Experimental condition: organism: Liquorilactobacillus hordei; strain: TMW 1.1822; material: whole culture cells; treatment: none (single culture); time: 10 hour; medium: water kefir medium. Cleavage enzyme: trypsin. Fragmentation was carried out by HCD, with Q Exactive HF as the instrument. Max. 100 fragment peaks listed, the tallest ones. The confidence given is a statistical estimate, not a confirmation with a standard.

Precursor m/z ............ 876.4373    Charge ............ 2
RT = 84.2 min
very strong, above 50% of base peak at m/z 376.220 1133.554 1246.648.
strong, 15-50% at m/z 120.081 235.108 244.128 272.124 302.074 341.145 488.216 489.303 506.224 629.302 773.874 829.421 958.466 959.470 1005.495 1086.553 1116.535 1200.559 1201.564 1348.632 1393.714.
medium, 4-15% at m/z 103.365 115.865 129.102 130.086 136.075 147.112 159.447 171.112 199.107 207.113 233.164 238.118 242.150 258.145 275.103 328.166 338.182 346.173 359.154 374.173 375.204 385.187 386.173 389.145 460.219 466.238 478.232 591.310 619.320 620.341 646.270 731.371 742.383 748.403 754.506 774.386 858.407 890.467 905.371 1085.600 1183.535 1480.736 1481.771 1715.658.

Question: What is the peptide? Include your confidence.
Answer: DGVSFIQEQQMLTQK - near certain, 99%

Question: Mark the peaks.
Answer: 120.081 (Imm-F) | 129.102 (y1-H2O) | 130.086 (y1-NH3) | 147.112 (y1) | 207.113 (internal SF-CO) | 235.108 (internal SF) | 242.150 (internal IQ) | 244.128 (a3) | 258.145 (y2-NH3) | 272.124 (b3) | 341.145 (b4-H2O) | 359.154 (b4) | 376.220 (y3) | 478.232 (a5) | 488.216 (b5-H2O) | 489.303 (y4) | 506.224 (b5) | 591.310 (a6) | 619.320 (b6) | 620.341 (y5) | 731.371 (y6-NH3) | 748.403 (y6) | 858.407 (b8-H2O) | 1005.495 (y8) | 1116.535 (y9-NH3) | 1133.554 (y9) | 1246.648 (y10) | 1393.714 (y11) | 1480.736 (y12)
Probable co-eluting peptide: FGPTFNQESLYQYR (2+), giving 338.182 (y2) | 466.238 (y3) | 629.302 (y4) | 742.383 (y5) | 829.421 (y6) | 958.466 (y7) | 1200.559 (y9)